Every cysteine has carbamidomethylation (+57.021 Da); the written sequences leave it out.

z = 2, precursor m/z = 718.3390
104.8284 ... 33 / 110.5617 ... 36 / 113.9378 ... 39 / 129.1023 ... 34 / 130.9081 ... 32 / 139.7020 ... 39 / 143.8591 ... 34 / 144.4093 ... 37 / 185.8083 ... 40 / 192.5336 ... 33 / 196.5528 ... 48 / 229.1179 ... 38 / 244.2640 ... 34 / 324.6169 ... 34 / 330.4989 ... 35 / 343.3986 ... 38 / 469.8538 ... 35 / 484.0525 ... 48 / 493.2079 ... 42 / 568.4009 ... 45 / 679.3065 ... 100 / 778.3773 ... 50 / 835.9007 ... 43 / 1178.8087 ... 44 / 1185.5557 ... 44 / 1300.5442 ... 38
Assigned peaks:
493.2079 → y4
679.3065 → y6 +SV
778.3773 → y7 +V
129.1023 → y1-18
Possible identities:
#1 QDLSDVVSVCEGK, very likely, 90%
Formula: C58H98N16O24S
Theoretical neutral mass: 1434.6661 Da
Explained intensity: 21%
Protein: Cytoplasmic dynein 1 heavy chain 1 (DYNC1H1, A0A671V6I0)
Position in protein: 4424-4436
Precursor neutral mass: 1434.663 Da
Stretches of unproven order: Q1-V6, S8-V9, C10-K13

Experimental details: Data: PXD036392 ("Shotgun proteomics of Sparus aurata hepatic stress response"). This one is from Sparus aurata. Enzyme: trypsin. For these measurements the instrument was Q Exactive.